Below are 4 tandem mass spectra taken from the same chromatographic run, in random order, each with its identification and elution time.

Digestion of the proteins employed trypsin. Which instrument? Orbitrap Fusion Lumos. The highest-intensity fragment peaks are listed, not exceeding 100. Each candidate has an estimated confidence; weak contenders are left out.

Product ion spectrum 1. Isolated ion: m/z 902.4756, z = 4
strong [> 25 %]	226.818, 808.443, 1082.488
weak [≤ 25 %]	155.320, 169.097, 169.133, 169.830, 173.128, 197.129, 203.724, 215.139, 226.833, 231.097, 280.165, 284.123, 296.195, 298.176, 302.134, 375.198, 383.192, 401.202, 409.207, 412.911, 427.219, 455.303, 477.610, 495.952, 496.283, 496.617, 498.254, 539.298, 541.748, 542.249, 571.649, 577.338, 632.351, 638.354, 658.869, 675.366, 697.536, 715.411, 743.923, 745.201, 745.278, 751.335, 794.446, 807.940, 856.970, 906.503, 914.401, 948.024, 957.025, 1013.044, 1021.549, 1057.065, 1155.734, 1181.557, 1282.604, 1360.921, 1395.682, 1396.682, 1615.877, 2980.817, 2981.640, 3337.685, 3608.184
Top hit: [TMTpro]-K[TMTpro]TAEDYLGEPVTEAVITVPAYFNDAQ[Deamidated]R (95%)
Annotation: 808.443: b9²⁺ | 1082.488: y9 | 715.411: b7²⁺ | 906.503: b11²⁺ | 743.923: b8²⁺ | 280.165: int(PVT-H2O) | 658.869: b6²⁺ | 1057.065: b14²⁺ | 577.338: b5²⁺ | 1282.604: y11 | 856.970: b10²⁺ | 948.024: b12-H2O²⁺ | 1021.549: b13²⁺ | 1181.557: y10 | 498.254: int(PVTEA) | 1396.682: y12 M+1 | 298.176: int(PVT) | 375.198: y3 | 1615.877: b9 | 1395.682: y12 | 427.219: int(EPVT) | 197.129: int(PV) | 169.133: int(PV-CO) | 957.025: b12²⁺ | 302.134: int(TAE) | 914.401: y7 | 231.097: int(TE) | 542.249: y9²⁺ M+1 | 541.748: y9²⁺ | 1013.044: b13-NH3²⁺ | 169.097: int(PA) | 401.202: int(VTEA) | 751.335: y6 | 455.303: b3²⁺ | 284.123: int(GEP) | 215.139: int(IT) | 383.192: int(GEPV)
tR = 86.7 min

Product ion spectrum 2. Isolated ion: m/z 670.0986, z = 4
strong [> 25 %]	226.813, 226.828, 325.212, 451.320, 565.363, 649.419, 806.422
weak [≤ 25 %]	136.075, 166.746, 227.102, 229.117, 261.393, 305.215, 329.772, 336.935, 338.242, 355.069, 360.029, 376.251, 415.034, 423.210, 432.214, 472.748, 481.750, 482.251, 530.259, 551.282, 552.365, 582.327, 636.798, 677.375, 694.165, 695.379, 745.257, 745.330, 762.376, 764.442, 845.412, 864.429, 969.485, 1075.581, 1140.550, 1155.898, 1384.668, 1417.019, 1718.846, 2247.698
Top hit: [TMTpro]-AATEEYGNMIDMGILDPTK[TMTpro] (99%)
Annotation: 451.320: y1 | 806.422: b5 | 649.419: y3 | 325.212: y3²⁺ | 677.375: b4 | 136.075: imm. Y | 695.379: y10-NH3²⁺ | 376.251: b1 | 552.365: y2 | 764.442: y4 | 969.485: b6 | 1140.550: b8 | 305.215: whole tag | 1384.668: b10
tR = 85.5 min

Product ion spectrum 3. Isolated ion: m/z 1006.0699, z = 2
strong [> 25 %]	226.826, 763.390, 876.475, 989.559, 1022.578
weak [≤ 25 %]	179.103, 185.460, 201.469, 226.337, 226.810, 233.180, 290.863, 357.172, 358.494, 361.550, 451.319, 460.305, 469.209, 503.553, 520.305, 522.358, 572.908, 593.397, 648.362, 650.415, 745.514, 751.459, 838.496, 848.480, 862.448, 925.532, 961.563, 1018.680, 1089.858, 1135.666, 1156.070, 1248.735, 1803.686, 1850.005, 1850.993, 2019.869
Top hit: [TMTpro]-GASQN[Deamidated]IIPSSTGAAK[TMTpro] (98%)
Annotation: 1022.578: y8 | 989.559: b7 | 763.390: b5 | 876.475: b6 | 451.319: y1 | 650.415: y4 | 1135.666: y9 | 522.358: y2 | 520.305: b3 | 848.480: a6 | 925.532: y7 | 751.459: y5 | 838.496: y6 | 961.563: a7 | 593.397: y3 | 648.362: b4
tR = 55.7 min

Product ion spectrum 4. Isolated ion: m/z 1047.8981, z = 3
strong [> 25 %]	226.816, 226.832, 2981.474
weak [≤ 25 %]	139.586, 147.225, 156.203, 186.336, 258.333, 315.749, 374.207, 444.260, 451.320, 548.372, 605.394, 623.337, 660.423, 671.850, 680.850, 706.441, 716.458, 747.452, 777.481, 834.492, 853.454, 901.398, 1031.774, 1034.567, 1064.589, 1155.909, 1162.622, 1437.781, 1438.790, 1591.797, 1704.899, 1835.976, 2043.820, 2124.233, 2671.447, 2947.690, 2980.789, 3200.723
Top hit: [TMTpro]-IELSSAQ[Deamidated]QTDVNLPYITADATGPK[TMTpro] (95%)
Annotation: 548.372: y2 | 605.394: y3 | 706.441: y4 | 777.481: y5 | 1162.622: b8 | 1064.589: y8 | 660.423: b3 | 1438.790: y11 M+1 | 1437.781: y11 | 1034.567: b7 | 747.452: b4 | 834.492: b5 | 451.320: y1 | 374.207: int(LPY) | 1591.797: b12 | 1704.899: b13
tR = 83.0 min